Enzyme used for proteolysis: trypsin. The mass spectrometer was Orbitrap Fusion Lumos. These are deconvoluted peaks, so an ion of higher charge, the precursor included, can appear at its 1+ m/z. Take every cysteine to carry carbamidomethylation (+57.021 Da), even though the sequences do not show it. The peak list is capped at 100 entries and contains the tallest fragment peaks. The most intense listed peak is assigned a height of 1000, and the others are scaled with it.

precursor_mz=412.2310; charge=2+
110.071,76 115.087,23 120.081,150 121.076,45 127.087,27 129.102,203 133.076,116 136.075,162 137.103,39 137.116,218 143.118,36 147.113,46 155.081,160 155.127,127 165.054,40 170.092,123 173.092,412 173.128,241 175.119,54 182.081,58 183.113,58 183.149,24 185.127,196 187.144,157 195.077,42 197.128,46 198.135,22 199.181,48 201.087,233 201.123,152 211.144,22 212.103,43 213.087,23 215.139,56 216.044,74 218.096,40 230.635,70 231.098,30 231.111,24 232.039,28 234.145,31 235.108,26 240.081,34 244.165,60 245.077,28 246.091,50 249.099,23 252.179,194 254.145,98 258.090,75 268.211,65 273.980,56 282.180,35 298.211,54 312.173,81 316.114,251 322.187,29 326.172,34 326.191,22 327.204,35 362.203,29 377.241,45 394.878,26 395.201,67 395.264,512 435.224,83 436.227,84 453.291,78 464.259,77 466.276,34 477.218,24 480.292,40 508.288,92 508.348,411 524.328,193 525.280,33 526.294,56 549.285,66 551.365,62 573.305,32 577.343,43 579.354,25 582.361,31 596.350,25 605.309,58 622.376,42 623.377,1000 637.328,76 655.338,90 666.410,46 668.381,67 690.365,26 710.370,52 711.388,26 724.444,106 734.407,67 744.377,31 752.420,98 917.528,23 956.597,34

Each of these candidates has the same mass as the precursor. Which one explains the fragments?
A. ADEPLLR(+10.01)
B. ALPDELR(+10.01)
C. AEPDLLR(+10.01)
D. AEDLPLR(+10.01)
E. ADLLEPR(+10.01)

AEDLPLR(+10.01), labeled D.

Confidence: 98%
Assigned peaks:
y1 185.13
y2 298.21
y3 395.26
y4 508.35
y5 623.38
y6 752.42
b2 201.09
b3 316.11
y6-H2O 734.41
a2 173.09
int(DLP) 326.17